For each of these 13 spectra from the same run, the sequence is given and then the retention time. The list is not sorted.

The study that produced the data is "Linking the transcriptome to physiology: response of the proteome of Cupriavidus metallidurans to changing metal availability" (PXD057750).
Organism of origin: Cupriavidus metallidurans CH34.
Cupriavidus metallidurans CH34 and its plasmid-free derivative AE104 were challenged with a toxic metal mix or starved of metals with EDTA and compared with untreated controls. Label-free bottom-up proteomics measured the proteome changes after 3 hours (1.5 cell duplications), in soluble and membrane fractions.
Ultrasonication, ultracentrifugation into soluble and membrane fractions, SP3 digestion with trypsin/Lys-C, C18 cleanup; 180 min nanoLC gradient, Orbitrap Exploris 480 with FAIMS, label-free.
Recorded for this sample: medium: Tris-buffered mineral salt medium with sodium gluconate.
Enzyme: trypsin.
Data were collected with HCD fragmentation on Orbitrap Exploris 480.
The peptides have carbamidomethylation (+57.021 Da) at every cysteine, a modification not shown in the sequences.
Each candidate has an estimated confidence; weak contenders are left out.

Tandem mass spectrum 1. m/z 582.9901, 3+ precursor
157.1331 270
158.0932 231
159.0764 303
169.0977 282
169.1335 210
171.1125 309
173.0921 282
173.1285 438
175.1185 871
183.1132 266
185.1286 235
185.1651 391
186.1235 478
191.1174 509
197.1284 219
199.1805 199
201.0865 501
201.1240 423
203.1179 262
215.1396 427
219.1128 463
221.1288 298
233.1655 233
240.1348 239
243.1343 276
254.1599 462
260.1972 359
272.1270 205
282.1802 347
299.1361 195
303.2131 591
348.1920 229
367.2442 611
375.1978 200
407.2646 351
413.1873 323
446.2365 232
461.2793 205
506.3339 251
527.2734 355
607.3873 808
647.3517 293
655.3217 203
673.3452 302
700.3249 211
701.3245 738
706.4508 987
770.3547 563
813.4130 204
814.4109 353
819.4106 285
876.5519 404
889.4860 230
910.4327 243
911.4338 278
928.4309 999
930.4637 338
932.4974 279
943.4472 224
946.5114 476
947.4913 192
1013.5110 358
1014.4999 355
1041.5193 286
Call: RPLCQDTGIVTVFLK (confident)
Ion assignments:
260.20	y2
407.26	y3
506.33	y4
607.39	y5
706.45	y6
876.55	y8
254.16	b2
367.24	b3
527.27	b4
655.32	b5
770.35	b6
928.43	b8
1041.52	b9
175.12	b3-H2O^2
910.43	b8-H2O
1013.51	a9
348.19	int(TVF)
911.43	b8-H2O 13C
RT (min): 104.9

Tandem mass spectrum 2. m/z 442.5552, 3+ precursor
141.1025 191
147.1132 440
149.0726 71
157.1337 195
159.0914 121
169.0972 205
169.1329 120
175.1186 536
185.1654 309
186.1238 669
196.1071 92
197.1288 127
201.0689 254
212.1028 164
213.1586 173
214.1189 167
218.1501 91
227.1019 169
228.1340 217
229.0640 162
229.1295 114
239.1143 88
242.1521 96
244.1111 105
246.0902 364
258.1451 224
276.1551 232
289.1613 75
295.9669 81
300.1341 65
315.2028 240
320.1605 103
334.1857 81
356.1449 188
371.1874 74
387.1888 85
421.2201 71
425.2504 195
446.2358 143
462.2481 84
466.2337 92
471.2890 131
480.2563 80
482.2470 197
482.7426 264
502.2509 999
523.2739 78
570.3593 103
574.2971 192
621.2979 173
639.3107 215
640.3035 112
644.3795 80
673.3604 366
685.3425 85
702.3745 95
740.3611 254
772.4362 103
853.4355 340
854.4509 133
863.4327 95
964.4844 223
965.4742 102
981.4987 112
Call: MNVQLTHPEEK (confident)
Ion assignments:
147.11	y1
276.16	y2
502.25	y4
639.31	y5
320.16	y5^2
740.36	y6
853.44	y7
981.50	y8
246.09	b2
258.15	y2-H2O
387.19	y3-H2O
621.30	y5-H2O
964.48	y8-NH3
482.25	y8-H2O^2
482.74	y8-NH3^2
229.06	b2-NH3
356.14	int(PEE)
480.26	int(QLTH)
RT (min): 35.3

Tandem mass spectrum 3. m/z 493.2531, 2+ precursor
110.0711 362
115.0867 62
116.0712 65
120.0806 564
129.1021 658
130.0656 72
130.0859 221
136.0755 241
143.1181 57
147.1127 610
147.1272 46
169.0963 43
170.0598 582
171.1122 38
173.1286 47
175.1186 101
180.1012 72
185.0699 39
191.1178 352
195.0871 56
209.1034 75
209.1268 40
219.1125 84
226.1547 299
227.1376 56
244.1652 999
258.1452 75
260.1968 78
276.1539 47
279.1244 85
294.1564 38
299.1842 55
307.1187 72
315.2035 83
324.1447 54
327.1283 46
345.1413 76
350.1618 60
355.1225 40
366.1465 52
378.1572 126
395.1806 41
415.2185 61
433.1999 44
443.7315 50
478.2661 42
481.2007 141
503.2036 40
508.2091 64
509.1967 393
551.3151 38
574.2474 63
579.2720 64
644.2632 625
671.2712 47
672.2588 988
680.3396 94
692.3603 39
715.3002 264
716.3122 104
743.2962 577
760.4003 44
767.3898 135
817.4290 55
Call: AFSEQYLK (probable)
Ion assignments:
147.11	y1
260.20	y2
551.32	y4
767.39	y6
219.11	b2
129.10	y1-H2O
130.09	y1-NH3
191.12	a2
327.13	int(SEQ-H2O)
345.14	int(SEQ)
120.08	Imm-F
136.08	Imm-Y
RT (min): 45.9

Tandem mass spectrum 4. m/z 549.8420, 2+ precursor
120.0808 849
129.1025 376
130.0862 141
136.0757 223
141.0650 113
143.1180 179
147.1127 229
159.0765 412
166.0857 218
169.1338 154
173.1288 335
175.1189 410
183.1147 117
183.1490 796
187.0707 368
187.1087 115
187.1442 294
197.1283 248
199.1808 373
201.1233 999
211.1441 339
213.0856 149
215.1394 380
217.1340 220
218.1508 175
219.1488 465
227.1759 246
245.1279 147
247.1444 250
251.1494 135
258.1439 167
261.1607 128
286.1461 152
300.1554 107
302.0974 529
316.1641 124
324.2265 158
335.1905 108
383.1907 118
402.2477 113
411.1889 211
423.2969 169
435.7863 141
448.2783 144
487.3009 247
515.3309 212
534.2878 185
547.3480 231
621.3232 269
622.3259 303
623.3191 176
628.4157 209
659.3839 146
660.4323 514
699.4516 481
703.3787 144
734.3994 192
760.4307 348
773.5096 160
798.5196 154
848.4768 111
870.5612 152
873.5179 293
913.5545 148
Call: DIPIIVLSTK (confident)
Ion assignments:
147.11	y1
335.19	y3
448.28	y4
547.35	y5
660.43	y6
773.51	y7
870.56	y8
435.79	y8^2
129.10	y1-H2O
130.09	y1-NH3
201.12	a2
RT (min): 108.2

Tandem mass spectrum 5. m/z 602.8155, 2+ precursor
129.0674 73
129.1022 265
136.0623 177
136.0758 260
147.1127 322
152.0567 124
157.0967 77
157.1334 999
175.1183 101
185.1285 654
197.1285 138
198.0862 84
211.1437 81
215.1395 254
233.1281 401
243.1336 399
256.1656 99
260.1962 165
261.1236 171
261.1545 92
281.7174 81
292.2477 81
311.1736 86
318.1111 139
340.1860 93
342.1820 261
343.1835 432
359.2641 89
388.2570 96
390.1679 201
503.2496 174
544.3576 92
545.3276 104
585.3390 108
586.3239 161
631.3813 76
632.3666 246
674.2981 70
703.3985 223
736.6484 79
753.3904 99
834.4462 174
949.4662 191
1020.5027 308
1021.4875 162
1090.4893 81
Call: ALADMASGEVLK (confident)
Ion assignments:
147.11	y1
260.20	y2
359.26	y3
545.33	y5
632.37	y6
703.40	y7
834.45	y8
949.47	y9
1020.50	y10
185.13	b2
256.17	b3
129.10	y1-H2O
157.13	a2
318.11	int(ADM)
RT (min): 67.9

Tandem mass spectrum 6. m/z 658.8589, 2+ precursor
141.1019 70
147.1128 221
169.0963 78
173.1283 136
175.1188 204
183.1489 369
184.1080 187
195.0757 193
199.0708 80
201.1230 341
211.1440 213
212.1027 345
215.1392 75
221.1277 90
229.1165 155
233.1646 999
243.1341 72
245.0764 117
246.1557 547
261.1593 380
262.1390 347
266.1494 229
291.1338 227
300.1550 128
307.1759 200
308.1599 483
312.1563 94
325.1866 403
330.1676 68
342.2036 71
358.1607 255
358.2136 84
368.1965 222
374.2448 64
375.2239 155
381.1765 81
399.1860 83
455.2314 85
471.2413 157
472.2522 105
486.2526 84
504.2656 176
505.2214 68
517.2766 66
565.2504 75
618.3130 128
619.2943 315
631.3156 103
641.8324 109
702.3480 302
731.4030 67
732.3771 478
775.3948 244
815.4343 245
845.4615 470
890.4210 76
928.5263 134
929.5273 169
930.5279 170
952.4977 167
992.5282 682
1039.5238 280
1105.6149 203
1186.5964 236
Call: NPLFLLDEIDK (confident)
Ion assignments:
147.11	y1
262.14	y2
375.22	y3
504.27	y4
619.29	y5
732.38	y6
845.46	y7
992.53	y8
1105.61	y9
212.10	b2
325.19	b3
472.25	b4
486.25	y4-H2O
195.08	b2-NH3
307.18	b3-H2O
308.16	b3-NH3
455.23	b4-NH3
184.11	a2
342.20	int(LLD)
358.16	int(LDE)
358.21	int(PLF)
374.24	int(LFL)
471.24	int(LLDE)
Further peaks fit a co-eluting peptide: FIESLSLFSHLANVGDAR (3+), giving y1 175.12, y2 246.16, b2 261.16, y5 517.28, y6 631.32, y7 702.35, y8 815.43, y9 952.50, y10 1039.52, y11 1186.60
RT (min): 131.5

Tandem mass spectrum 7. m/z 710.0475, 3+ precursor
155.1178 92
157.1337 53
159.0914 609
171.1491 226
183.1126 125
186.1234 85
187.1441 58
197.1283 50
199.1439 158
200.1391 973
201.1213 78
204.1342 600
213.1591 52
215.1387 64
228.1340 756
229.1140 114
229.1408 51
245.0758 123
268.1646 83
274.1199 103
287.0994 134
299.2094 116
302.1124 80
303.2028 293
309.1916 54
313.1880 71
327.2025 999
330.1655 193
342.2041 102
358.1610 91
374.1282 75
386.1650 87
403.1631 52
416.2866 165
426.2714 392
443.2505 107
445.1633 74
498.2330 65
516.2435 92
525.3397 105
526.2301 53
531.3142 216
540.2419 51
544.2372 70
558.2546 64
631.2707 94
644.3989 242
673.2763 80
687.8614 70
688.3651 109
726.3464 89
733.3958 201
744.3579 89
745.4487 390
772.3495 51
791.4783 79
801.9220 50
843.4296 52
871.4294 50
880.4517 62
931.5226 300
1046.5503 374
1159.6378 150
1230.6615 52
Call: NLVVVGGGDSALDWTLDLVGK (confident)
Ion assignments:
204.13	y2
303.20	y3
416.29	y4
531.31	y5
644.40	y6
745.45	y7
931.52	y8
1046.55	y9
1159.64	y10
1230.66	y11
228.13	b2
327.20	b3
426.27	b4
525.34	b5
186.12	y2-H2O
843.43	y17-NH3^2
309.19	b3-H2O
880.45	b10-H2O
200.14	a2
299.21	a3
171.15	int(VV-CO)
187.14	int(TL-CO)
197.13	int(TL-H2O)
199.14	int(VV)
213.16	int(LV)
215.14	int(TL)
274.12	int(DW-CO)
287.10	int(GGGD)
302.11	int(DW)
313.19	int(VVGG)
330.17	int(TLD)
342.20	int(LDL)
403.16	int(DWT)
443.25	int(TLDL)
516.24	int(LDWT)
159.09	Imm-W
RT (min): 156.0

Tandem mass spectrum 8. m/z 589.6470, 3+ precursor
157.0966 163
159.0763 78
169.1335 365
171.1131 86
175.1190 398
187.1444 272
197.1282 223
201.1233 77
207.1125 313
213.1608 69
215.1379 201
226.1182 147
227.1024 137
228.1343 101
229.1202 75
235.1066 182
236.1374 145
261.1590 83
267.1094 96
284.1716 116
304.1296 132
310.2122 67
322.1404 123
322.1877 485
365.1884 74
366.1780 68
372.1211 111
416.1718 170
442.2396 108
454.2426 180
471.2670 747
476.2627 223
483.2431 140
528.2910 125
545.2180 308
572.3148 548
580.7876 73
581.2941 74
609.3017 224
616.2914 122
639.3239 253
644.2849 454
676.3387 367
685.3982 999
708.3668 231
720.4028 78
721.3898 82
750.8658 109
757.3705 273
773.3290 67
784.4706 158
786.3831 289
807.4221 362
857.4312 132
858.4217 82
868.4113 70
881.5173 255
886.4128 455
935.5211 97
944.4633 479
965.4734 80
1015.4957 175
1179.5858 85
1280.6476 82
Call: FMHEVIEPVITPQAR (confident)
Ion assignments:
175.12	y1
471.27	y4
236.14	y4^2
572.31	y5
685.40	y6
784.47	y7
881.52	y8
416.17	b3
545.22	b4
644.28	b5
757.37	b6
886.41	b7
454.24	y4-NH3
616.29	a5
858.42	a7
310.21	int(PVI)
366.18	int(HEV)
RT (min): 80.2

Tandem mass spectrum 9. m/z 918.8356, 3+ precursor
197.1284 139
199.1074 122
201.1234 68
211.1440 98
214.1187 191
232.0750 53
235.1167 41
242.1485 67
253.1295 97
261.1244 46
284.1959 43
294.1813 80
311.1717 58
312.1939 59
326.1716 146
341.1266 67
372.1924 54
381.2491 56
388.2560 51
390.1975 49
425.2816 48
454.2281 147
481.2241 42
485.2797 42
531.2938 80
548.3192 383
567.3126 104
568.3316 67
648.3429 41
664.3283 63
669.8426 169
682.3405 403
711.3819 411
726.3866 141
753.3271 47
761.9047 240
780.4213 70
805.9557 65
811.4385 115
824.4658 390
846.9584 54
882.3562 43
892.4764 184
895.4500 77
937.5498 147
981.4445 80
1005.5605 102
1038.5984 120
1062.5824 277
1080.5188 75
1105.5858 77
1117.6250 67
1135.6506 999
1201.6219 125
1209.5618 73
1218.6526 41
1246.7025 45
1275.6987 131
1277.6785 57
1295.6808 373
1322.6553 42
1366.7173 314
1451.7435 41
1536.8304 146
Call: NVPVEQLDPLLGIACPTILYPYLR (confident)
Ion assignments:
548.32	y4
711.38	y5
824.47	y6
937.55	y7
1038.60	y8
1135.65	y9
568.33	y9^2
1295.68	y10
648.34	y10^2
1366.72	y11
1536.83	y13
214.12	b2
311.17	b3
780.42	b7
895.45	b8
1105.59	b10
1275.70	b12
531.29	y4-NH3
1277.68	y10-H2O
197.13	int(VP)
199.11	int(PT)
211.14	int(PL)
232.08	int(AC)
242.15	int(QL)
261.12	int(YP)
284.20	int(LLG)
294.18	int(PTI-H2O)
312.19	int(PTI)
326.17	int(PVE)
381.25	int(PLLG)
454.23	int(PVEQ)
567.31	int(PVEQL)
682.34	int(PVEQLD)
RT (min): 172.1

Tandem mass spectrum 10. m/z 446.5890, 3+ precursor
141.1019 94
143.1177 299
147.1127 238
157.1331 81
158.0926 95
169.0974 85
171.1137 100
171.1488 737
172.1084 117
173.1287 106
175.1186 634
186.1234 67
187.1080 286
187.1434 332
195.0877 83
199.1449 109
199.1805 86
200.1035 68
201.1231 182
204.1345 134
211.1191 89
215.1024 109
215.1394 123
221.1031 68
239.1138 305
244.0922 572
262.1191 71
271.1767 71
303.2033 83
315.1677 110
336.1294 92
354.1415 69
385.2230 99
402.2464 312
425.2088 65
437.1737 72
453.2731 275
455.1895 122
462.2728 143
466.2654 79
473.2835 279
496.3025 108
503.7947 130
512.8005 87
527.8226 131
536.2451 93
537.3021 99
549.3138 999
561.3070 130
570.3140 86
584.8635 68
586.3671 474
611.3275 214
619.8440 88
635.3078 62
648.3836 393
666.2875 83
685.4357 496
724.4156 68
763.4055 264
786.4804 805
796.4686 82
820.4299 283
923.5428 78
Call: VVDTHTVLAQVR (confident)
Ion assignments:
175.12	y1
402.25	y3
473.28	y4
586.37	y5
685.44	y6
786.48	y7
923.54	y8
462.27	y8^2
512.80	y9^2
570.31	y10^2
619.84	y11^2
199.14	b2
158.09	y1-NH3
385.22	y3-NH3
453.27	y8-H2O^2
503.79	y9-H2O^2
561.31	y10-H2O^2
611.33	y11-NH3^2
635.31	b6-H2O
171.15	a2
172.11	int(AQ-CO)
173.13	int(TV-CO)
187.11	int(VD-CO)
200.10	int(AQ)
201.12	int(TV)
211.12	int(TH-CO)
215.10	int(VD)
221.10	int(TH-H2O)
239.11	int(TH)
336.13	int(DTH-H2O)
354.14	int(DTH)
455.19	int(DTHT)
RT (min): 53.9

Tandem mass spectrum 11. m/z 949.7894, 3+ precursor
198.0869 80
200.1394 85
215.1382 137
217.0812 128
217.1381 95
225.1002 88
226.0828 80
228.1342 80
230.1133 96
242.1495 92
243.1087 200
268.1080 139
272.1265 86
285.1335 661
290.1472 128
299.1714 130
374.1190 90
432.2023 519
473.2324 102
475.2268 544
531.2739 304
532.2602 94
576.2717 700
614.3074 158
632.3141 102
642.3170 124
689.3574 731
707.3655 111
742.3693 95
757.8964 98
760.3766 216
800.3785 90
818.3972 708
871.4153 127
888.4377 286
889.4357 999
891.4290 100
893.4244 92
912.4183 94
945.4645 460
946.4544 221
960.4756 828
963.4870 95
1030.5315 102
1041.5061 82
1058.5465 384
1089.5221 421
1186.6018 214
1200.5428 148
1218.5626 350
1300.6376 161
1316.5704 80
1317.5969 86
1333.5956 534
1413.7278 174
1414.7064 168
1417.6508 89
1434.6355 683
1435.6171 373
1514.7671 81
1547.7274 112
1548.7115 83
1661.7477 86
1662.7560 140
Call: FHFVTQQGIQNLTDEEAAEITGQDR (confident)
Ion assignments:
290.15	y2
475.23	y4
576.27	y5
689.36	y6
818.40	y7
889.44	y8
960.48	y9
1089.52	y10
1218.56	y11
1333.60	y12
1434.64	y13
1547.73	y14
1661.75	y15
285.13	b2
432.20	b3
531.27	b4
632.31	b5
760.38	b6
888.44	b7
945.46	b8
473.23	b8^2
1058.55	b9
1186.60	b10
1300.64	b11
1413.73	b12
707.37	b12^2
1514.77	b13
757.90	b13^2
800.38	y7-H2O
1200.54	y11-H2O
1316.57	y12-NH3
614.31	b5-H2O
742.37	b6-H2O
871.42	b7-NH3
1041.51	b9-NH3
642.32	b11-NH3^2
200.14	int(NL-CO)
215.14	int(LT)
217.08	int(TD)
228.13	int(NL)
230.11	int(TQ)
242.15	int(IQ)
243.11	int(QN)
272.13	int(EAA)
299.17	int(QGI)
374.12	int(DEE)
1662.76	y15 13C
RT (min): 111.7

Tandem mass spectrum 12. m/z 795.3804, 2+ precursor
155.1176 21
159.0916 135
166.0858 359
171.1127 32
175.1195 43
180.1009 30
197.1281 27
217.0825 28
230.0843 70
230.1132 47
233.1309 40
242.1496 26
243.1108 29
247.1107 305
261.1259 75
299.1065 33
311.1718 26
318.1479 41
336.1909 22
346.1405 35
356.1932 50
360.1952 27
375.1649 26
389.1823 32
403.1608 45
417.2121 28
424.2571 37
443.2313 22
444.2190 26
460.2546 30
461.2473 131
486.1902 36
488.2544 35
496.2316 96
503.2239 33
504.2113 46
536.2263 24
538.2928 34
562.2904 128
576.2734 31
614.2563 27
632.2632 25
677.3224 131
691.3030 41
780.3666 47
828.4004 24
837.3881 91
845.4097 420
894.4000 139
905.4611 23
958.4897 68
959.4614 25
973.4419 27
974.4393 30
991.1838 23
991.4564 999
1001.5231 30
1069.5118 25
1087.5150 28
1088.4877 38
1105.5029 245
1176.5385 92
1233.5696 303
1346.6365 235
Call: SEWTQIPADGQTTR (confident)
Ion assignments:
175.12	y1
562.29	y5
677.32	y6
845.41	y8
958.49	y9
217.08	b2
403.16	b3
504.21	b4
632.26	b5
488.25	y4-NH3
828.40	y8-NH3
1069.51	y10-NH3
486.19	b4-H2O
614.26	b5-H2O
375.16	a3
159.09	Imm-W
RT (min): 54.3

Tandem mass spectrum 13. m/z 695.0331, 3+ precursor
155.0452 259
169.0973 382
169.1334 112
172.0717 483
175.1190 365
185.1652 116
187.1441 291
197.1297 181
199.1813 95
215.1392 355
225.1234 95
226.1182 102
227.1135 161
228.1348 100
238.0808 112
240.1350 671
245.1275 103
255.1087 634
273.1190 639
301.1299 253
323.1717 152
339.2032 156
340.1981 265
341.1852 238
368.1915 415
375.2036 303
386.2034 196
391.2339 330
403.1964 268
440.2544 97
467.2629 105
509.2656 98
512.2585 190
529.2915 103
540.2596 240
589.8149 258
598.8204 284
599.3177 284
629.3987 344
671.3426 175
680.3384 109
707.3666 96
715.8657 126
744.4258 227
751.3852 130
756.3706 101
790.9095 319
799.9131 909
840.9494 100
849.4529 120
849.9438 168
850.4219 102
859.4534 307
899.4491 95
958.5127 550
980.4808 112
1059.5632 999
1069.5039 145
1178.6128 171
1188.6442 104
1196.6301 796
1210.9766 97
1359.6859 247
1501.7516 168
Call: GNTLVPAAYHTVDDVILER (confident)
Ion assignments:
175.12	y1
629.40	y5
744.43	y6
859.45	y7
958.51	y8
1059.56	y9
1196.63	y10
598.82	y10^2
1359.69	y11
715.87	y12^2
1501.75	y13
751.39	y13^2
799.91	y14^2
849.45	y15^2
172.07	b2
273.12	b3
386.20	b4
1178.61	y10-H2O
589.81	y10-H2O^2
671.34	y11-H2O^2
790.91	y14-H2O^2
155.05	b2-NH3
255.11	b3-H2O
368.19	b4-H2O
467.26	b5-H2O
707.37	b8-NH3
245.13	a3
169.10	int(PA)
169.13	int(VP-CO)
187.14	int(TL-CO)
197.13	int(VP)
215.14	int(TL)
240.14	int(PAA)
301.13	int(YH)
339.20	int(VPAA)
403.20	int(PAAY)
540.26	int(PAAYH)
599.32	y10^2 13C
RT (min): 105.1